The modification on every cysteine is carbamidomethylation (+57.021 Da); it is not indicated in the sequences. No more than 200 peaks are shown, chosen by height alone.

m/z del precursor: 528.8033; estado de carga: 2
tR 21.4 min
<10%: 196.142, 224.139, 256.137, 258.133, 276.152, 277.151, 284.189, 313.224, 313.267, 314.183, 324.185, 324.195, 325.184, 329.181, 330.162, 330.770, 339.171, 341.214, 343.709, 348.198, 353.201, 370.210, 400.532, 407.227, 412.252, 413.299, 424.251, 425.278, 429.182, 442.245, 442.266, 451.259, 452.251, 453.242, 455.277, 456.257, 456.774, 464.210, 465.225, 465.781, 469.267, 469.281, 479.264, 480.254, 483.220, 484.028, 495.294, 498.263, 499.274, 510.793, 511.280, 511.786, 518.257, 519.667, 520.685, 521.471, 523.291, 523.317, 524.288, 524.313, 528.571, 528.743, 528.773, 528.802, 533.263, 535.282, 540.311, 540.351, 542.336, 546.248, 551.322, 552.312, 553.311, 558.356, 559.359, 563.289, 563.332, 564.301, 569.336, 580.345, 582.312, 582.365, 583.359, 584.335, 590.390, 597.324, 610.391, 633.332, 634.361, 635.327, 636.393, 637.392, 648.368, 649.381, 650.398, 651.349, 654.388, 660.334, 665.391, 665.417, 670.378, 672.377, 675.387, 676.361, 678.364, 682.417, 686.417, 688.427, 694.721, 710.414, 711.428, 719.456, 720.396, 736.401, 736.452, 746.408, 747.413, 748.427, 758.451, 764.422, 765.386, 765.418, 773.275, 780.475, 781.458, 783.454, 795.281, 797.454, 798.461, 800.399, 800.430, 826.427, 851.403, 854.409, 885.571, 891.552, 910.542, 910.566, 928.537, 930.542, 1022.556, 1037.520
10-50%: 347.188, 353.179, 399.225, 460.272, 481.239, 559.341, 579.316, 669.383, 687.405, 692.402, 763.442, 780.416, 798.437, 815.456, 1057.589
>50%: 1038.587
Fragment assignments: 276.152 (y2); 347.188 (y3); 460.272 (y4); 559.341 (y5); 687.405 (y6); 815.456 (y7); 928.537 (y8); 370.210 (b3); 498.263 (b4); 597.324 (b5); 710.414 (b6); 781.458 (b7); 455.277 (b8++); 329.181 (y3-H2O); 330.162 (y3-NH3); 442.266 (y4-H2O); 669.383 (y6-H2O); 798.437 (y7-NH3); 399.225 (y7-H2O++); 456.257 (y8-NH3++); 224.139 (b2-H2O); 353.179 (b3-NH3); 480.254 (b4-H2O); 481.239 (b4-NH3); 579.316 (b5-H2O); 692.402 (b6-H2O); 763.442 (b7-H2O); 764.422 (b7-NH3); 569.336 (a5); 682.417 (a6); 528.802 (parent++); 341.214 (int(QVI)); 412.252 (int(QVIA))
Top candidate: QLQQVIAKE - near certain, 99%
PTMs: none
Elemental formula: C46H81N13O15
Monoisotopic mass: 1055.5975 Da
Share of listed intensity explained: 49%
Neutral mass: 1055.592 Da
Cleavage: one end was not made by the enzyme
Order not shown by the fragments: none

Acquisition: Taxonomy: Mus musculus. The sample: health: AL amyloidosis; material: heart; extract: purified amyloid fibrils. Proteolysis was carried out with trypsin. Acquisition was done on timsTOF Pro 2.